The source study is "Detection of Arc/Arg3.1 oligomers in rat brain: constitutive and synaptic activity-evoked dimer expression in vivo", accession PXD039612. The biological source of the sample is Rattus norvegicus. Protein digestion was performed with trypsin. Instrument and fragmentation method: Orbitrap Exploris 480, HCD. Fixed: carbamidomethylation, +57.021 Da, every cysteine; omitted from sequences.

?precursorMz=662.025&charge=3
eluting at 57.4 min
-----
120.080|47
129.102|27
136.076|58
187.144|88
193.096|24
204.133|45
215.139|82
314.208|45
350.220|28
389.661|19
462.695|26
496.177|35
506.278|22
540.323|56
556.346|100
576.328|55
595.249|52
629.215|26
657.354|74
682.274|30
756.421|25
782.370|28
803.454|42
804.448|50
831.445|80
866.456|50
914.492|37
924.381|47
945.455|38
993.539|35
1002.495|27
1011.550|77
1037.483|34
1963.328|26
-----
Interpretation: TLVLSSSPTSPTQEPLAAGK 90%
PTMs: none
Formula: C86H146N22O31
Calculated monoisotopic mass: 1983.0524 Da
Intensity explained: 36%
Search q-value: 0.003
Protein: Rab-3A-interacting protein (Rab3ip, Q62739)
Residues: 241-260
Species: Rattus norvegicus
Precursor neutral mass: 1983.053 Da
Residues whose order the peaks leave open: T1-L2, L4-S10, T12-E14, P15-A18, G19-K20
Fragment ions: y1-H2O 129.102, a2 187.144, y2 204.133, b2 215.139, b3 314.208, y10^2 506.278, y6 556.346, y9 914.492, y10-H2O 993.539, y10 1011.550